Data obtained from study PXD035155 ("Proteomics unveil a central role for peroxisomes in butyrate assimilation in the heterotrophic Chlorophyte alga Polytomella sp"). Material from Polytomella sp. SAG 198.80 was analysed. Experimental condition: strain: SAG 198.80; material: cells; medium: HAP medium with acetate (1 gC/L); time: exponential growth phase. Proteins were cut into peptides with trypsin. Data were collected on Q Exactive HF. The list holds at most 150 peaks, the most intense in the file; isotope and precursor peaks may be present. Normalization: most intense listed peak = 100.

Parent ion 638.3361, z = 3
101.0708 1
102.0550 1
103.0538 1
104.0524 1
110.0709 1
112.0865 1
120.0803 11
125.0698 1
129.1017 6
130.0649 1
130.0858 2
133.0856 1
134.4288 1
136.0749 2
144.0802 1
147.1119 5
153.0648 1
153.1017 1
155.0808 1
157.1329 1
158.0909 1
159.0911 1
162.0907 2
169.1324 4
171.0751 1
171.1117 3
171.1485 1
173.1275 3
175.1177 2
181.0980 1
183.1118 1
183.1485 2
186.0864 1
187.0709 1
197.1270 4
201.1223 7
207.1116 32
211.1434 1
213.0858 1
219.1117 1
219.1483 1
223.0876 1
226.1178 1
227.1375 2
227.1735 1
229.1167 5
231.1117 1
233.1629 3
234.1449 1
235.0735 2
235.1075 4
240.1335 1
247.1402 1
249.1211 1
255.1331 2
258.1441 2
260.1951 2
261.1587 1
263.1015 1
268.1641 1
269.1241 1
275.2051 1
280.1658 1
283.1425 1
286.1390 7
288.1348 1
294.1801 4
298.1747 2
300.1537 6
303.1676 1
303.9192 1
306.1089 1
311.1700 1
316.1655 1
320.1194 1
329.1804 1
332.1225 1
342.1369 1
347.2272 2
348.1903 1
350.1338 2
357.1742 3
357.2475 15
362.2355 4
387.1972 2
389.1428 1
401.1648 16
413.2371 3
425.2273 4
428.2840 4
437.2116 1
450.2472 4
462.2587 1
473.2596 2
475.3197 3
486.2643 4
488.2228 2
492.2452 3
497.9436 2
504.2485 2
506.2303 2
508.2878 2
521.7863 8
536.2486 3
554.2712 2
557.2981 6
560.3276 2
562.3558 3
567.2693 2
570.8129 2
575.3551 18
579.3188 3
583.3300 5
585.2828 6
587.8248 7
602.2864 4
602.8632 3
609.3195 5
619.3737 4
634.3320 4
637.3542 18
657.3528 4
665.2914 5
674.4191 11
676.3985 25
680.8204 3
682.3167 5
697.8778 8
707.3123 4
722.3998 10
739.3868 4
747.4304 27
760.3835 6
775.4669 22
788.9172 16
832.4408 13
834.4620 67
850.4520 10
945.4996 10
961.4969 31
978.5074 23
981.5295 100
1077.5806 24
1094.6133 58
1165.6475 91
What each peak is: y1 = 147.1119, y2 = 275.2051, y3 = 362.2355, y4 = 475.3197, y5 = 562.3558, y6 = 619.3737, y7 = 676.3985, y8 = 747.4304, y9 = 834.4620, y10 = 981.5295, y11 = 1094.6133, y12 = 1165.6475, y12^2 = 583.3300, y18^3 = 609.3195, b2 = 235.1075, b3 = 350.1338, y1-H2O = 129.1017, y1-NH3 = 130.0858, y11-NH3 = 1077.5806, b3-H2O = 332.1225, b4-H2O = 389.1428, a2 = 207.1116, int(GI) = 171.1117, int(SI-CO) = 173.1275, int(SI-H2O) = 183.1118, int(AGG) = 186.0864, int(SI) = 201.1223, int(ID) = 229.1167, int(LF-CO) = 233.1629, int(GSI-H2O) = 240.1335, int(GSI) = 258.1441, int(LF) = 261.1587, int(FD) = 263.1015, int(DGI) = 286.1390, int(DIA) = 300.1537, int(FDG) = 320.1194, int(LFS) = 348.1903, int(DGID) = 401.1648, int(IDIA) = 413.2371, imm F = 120.0803
First choice: SFDGIDIALFSAGGSISKK
Confidence in the match: very high
Competing matches: nothing close
Molecular formula: C86H137N21O28; Calculated monoisotopic mass: 1911.9942 Da; Share of listed intensity explained: 58%; Backbone bonds with an ion: 15 of 18; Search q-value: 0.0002; Source protein: aspartate-semialdehyde dehydrogenase (PPAR00522_LOCUS15410, A0A7S0V6D5); Location: 91-109; Precursor neutral mass: 1911.986 Da; Residues whose order the peaks leave open: G4-I7